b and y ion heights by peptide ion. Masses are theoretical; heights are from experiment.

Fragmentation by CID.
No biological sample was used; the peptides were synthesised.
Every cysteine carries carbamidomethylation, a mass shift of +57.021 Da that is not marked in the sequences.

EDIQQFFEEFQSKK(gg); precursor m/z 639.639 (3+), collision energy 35
261.156|0.10 <y_1>
302.674|0.02 <y_4++>
358.161|0.02 <b_3>
376.208|0.06 <y_5++>
389.251|0.03 <y_2>
440.730|0.03 <y_6++>
476.283|0.13 <y_3>
486.219|0.01 <b_4>
505.251|0.13 <y_7++>
578.785|0.48 <y_8++>
604.341|0.09 <y_4>
614.278|0.03 <b_5>
652.320|0.60 <y_9++>
716.349|1.00 <y_10++>
751.410|0.06 <y_5>
761.346|0.02 <b_6>
780.378|0.27 <y_11++>
828.881|0.02 <b_13++>
836.920|0.04 <y_12++>
880.452|0.03 <y_6>
894.434|0.01 <y_13++>
908.415|0.01 <b_7>
1009.495|0.02 <y_7>
1166.500|0.02 <b_9>

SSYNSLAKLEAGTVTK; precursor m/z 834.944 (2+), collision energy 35
248.160|0.05 <y_2>
347.229|0.08 <y_3>
426.217|0.05 <b_8++>
448.277|0.09 <y_4>
452.178|0.06 <b_4>
473.782|0.03 <y_9++>
505.298|0.22 <y_5>
509.301|0.05 <y_10++>
539.210|0.11 <b_5>
547.280|0.08 <b_10++>
565.843|0.08 <y_11++>
576.335|0.48 <y_6>
582.798|0.06 <b_11++>
609.359|0.12 <y_12++>
611.309|0.03 <b_12++>
652.294|0.17 <b_6>
661.833|0.09 <b_13++>
666.380|0.30 <y_13++>
705.378|0.58 <y_7>
711.367|0.09 <b_14++>
723.331|0.19 <b_7>
747.912|0.55 <y_14++>
761.891|0.20 <b_15++>
791.428|0.50 <y_15++>
818.462|0.92 <y_8>
851.426|0.11 <b_8>
946.557|0.86 <y_9>
964.510|0.42 <b_9>
1017.594|1.00 <y_10>
1093.552|0.41 <b_10>
1130.678|0.31 <y_11>
1164.589|0.23 <b_11>
1217.710|0.25 <y_12>
1221.611|0.08 <b_12>
1322.659|0.09 <b_13>
1331.753|0.08 <y_13>
1421.727|0.17 <b_14>
1494.816|0.06 <y_14>
1522.775|0.11 <b_15>

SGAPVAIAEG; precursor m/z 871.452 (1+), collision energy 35
412.219|0.05 <b_5>
460.240|0.04 <y_5>
483.256|0.16 <b_6>
596.340|0.69 <b_7>
656.361|0.33 <y_7>
667.377|0.52 <b_8>
727.398|0.03 <y_8>
796.420|1.00 <b_9>

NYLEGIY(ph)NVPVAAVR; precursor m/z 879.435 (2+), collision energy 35
274.187|0.02 <y_2>
278.114|0.02 <b_2>
345.224|0.06 <y_3>
391.198|0.10 <b_3>
416.262|0.08 <y_4>
515.330|0.02 <y_5>
520.240|0.07 <b_4>
577.262|0.03 <b_5>
612.383|1.00 <y_6>
619.818|0.02 <y_11++>
684.340|0.09 <y_12++>
690.346|0.11 <b_6>
711.451|0.08 <y_7>
740.882|0.25 <y_13++>
822.413|0.05 <y_14++>
825.494|0.10 <y_8>
933.375|0.03 <b_7>
1047.418|0.04 <b_8>
1068.524|0.43 <y_9>
1146.487|0.59 <b_9>
1181.608|0.06 <y_10>
1238.629|0.50 <y_11>
1243.539|0.01 <b_10>
1342.608|0.06 <b_11>
1367.672|0.09 <y_12>
1413.645|0.06 <b_12>
1480.756|0.03 <y_13>
1484.682|0.04 <b_13>
1583.750|0.05 <b_14>

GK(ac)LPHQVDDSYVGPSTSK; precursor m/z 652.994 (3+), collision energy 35
228.134|0.06 <b_2>
234.145|0.02 <y_2>
260.142|0.02 <y_5++>
288.169|0.01 <b_5++>
335.193|0.02 <y_3>
338.187|0.04 <y_7++>
341.218|0.07 <b_3>
352.198|0.03 <b_6++>
401.732|0.05 <b_7++>
419.719|0.03 <y_8++>
422.225|0.02 <y_4>
438.271|0.01 <b_4>
459.246|0.05 <b_8++>
463.235|0.03 <y_9++>
516.759|0.07 <b_9++>
519.277|0.34 <y_5>
520.748|0.08 <y_10++>
560.275|0.20 <b_10++>
575.330|0.08 <b_5>
576.299|1.00 <y_6>
578.262|0.07 <y_11++>
627.796|0.24 <y_12++>
641.807|0.56 <b_11++>
675.367|0.72 <y_7>
691.341|0.89 <b_12++>
703.389|0.03 <b_6>
719.852|0.29 <b_13++>
760.355|0.06 <y_14++>
768.378|0.03 <b_14++>
802.457|0.04 <b_7>
808.881|0.23 <y_15++>
811.894|0.02 <b_15++>
838.430|0.10 <y_8>
862.418|0.07 <b_16++>
865.423|0.32 <y_16++>
905.934|0.07 <b_17++>
917.484|0.04 <b_8>
925.463|0.05 <y_9>
950.476|0.04 <y_17++>
1032.511|0.03 <b_9>
1040.490|0.03 <y_10>
1119.543|0.04 <b_10>
1155.516|0.03 <y_11>
1282.606|0.04 <b_11>

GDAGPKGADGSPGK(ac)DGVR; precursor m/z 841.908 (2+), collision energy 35
331.209|0.12 <y_3>
446.236|0.01 <y_4>
526.262|0.04 <b_6>
579.281|0.01 <y_12++>
583.283|0.02 <b_7>
616.341|0.01 <y_5>
654.321|0.03 <b_8>
673.363|0.01 <y_6>
691.855|0.10 <y_14++>
720.365|0.07 <y_15++>
755.884|1.00 <y_16++>
769.348|0.28 <b_9>
770.416|0.21 <y_7>
857.448|0.02 <y_8>
913.401|0.04 <b_11>
914.469|0.53 <y_9>
1029.496|0.08 <y_10>
1100.533|0.06 <y_11>
1157.555|0.24 <y_12>
1237.581|0.01 <b_14>
1285.650|0.01 <y_13>
1352.608|0.13 <b_15>
1508.698|0.01 <b_17>

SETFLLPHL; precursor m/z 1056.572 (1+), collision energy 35
366.214|1.00 <y_3>
465.198|0.01 <b_4>
479.298|0.12 <y_4>
578.282|0.09 <b_5>
592.382|0.06 <y_5>
691.366|0.12 <b_6>
739.450|0.04 <y_6>
788.419|0.03 <b_7>
840.498|0.19 <y_7>
925.478|0.40 <b_8>
969.540|0.08 <y_8>

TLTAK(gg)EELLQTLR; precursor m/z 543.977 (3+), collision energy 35
175.119|0.05 <y_1>
215.139|0.16 <b_2>
259.158|0.04 <y_4++>
288.203|0.06 <y_2>
316.187|0.13 <b_3>
372.242|0.09 <y_6++>
387.224|0.03 <b_4>
389.251|0.19 <y_3>
436.764|0.09 <y_7++>
444.227|0.03 <b_7++>
500.769|0.15 <b_8++>
501.285|0.16 <y_8++>
517.309|0.49 <y_4>
557.311|0.10 <b_9++>
621.340|0.09 <b_10++>
622.354|0.13 <y_9++>
629.362|0.05 <b_5>
630.393|0.24 <y_5>
657.872|0.08 <y_10++>
671.864|0.06 <b_11++>
708.396|1.00 <y_11++>
728.406|0.03 <b_12++>
743.477|0.15 <y_6>
758.404|0.05 <b_6>
764.938|0.01 <y_12++>
872.520|0.03 <y_7>
887.447|0.02 <b_7>
1000.531|0.03 <b_8>
1001.563|0.02 <y_8>

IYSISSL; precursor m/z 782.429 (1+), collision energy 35
277.155|0.39 <b_2>
306.166|0.17 <y_3>
364.187|0.41 <b_3>
419.250|0.26 <y_4>
477.271|0.61 <b_4>
506.282|0.78 <y_5>
564.303|0.80 <b_5>
651.335|1.00 <b_6>
669.345|0.37 <y_6>

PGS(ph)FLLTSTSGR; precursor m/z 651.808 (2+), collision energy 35
232.140|0.01 <y_2>
319.172|0.03 <y_3>
322.080|0.03 <b_3>
420.220|0.04 <y_4>
469.148|0.01 <b_4>
507.252|0.15 <y_5>
574.771|0.01 <y_10++>
582.232|0.05 <b_5>
603.282|1.00 <y_11++>
608.300|0.32 <y_6>
695.316|0.03 <b_6>
721.384|0.26 <y_7>
796.364|0.02 <b_7>
834.468|0.10 <y_8>
981.536|0.07 <y_9>

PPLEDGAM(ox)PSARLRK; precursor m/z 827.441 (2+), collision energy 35
437.239|0.07 <b_4>
487.782|0.07 <y_8++>
552.266|1.00 <b_5>
754.388|0.33 <b_14++>
778.914|0.13 <y_14++>
1102.615|0.47 <y_10>

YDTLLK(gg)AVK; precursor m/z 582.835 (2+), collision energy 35
246.181|0.12 <y_2>
279.098|0.38 <b_2>
280.182|0.03 <y_4++>
317.218|0.30 <y_3>
336.724|0.01 <y_5++>
380.145|0.29 <b_3>
393.266|0.02 <y_6++>
443.790|0.32 <y_7++>
493.229|0.12 <b_4>
501.303|0.09 <y_8++>
559.356|0.83 <y_4>
606.313|0.17 <b_5>
672.440|1.00 <y_5>
785.524|0.38 <y_6>
848.451|0.27 <b_6>
886.572|0.79 <y_7>
919.488|0.17 <b_7>
1001.599|0.14 <y_8>
1018.557|0.55 <b_8>